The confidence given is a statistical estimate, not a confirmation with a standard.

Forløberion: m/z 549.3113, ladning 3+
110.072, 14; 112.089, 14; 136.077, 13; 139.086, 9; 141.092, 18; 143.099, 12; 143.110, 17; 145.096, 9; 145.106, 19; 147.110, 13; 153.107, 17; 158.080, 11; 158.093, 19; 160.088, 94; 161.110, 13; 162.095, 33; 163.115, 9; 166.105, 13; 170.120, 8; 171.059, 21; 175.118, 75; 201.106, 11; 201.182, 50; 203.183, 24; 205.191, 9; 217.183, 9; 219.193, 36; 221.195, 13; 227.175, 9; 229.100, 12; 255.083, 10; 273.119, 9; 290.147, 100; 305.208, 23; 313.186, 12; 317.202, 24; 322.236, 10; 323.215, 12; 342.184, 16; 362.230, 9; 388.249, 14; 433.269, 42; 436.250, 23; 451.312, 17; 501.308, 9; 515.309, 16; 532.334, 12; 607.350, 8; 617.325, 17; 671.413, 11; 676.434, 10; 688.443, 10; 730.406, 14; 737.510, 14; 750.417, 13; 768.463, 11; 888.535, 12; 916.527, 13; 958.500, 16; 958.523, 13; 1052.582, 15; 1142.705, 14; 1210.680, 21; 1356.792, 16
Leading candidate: [iTRAQ8plex]-QVRPMLLVDDR
Reliability: 0.99
Other candidates: none found
Monoisotopic mass: 1644.9288 Da; Precursor mass error: -10.2 ppm; Backbone bonds with an ion: 8 of 10; From protein: Haloacid dehalogenase-like hydrolase domain-containing protein 2 (Hdhd2, Q3UGR5); Location: 87-97; Order taken from the database: P4-M5, V8-D9
Fragment matches:
110.072, 14 ?; 112.089, 14 ?; 136.077, 13 ?; 139.086, 9 ?; 141.092, 18 ?; 143.099, 12 ?; 143.110, 17 ?; 145.096, 9 ?; 145.106, 19 ?; 147.110, 13 ?; 153.107, 17 ?; 158.080, 11 ?; 158.093, 19 y1-NH3; 160.088, 94 ?; 161.110, 13 ?; 162.095, 33 ?; 163.115, 9 ?; 166.105, 13 ?; 170.120, 8 ?; 171.059, 21 ?; 175.118, 75 y1; 201.106, 11 ?; 201.182, 50 ?; 203.183, 24 ?; 205.191, 9 ?; 217.183, 9 ?; 219.193, 36 ?; 221.195, 13 ?; 227.175, 9 ?; 229.100, 12 ?; 255.083, 10 ?; 273.119, 9 y2-NH3; 290.147, 100 y2; 305.208, 23 ?; 313.186, 12 ?; 317.202, 24 ?; 322.236, 10 ?; 323.215, 12 ?; 342.184, 16 int PML; 362.230, 9 ?; 388.249, 14 ?; 433.269, 42 b1; 436.250, 23 ?; 451.312, 17 ?; 501.308, 9 ?; 515.309, 16 b6^2+; 532.334, 12 b2; 607.350, 8 y10^2+; 617.325, 17 y5; 671.413, 11 b3-NH3; 676.434, 10 ?; 688.443, 10 b3; 730.406, 14 y6; 737.510, 14 ?; 750.417, 13 ?; 768.463, 11 b4-NH3; 888.535, 12 a5; 916.527, 13 b5; 958.500, 16 y8; 958.523, 13 ?; 1052.582, 15 ?; 1142.705, 14 b7; 1210.680, 21 ?; 1356.792, 16 b9

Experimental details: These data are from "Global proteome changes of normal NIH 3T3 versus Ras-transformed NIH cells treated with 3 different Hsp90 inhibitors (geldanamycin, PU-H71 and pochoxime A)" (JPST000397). The sample was taken from Mus musculus. Sample conditions: material: cultured fibroblast cells; time: 24 h treatment; medium: DMEM with 10% fetal bovine serum; mixed in run: normal NIH-3T3 and Ras-transformed NIH-3T3 cells treated with vehicle (DMSO), geldanamycin, PU-H71 or pochoxime A. The proteins were cleaved with trypsin. What were the spectra measured on? TripleTOF 5600.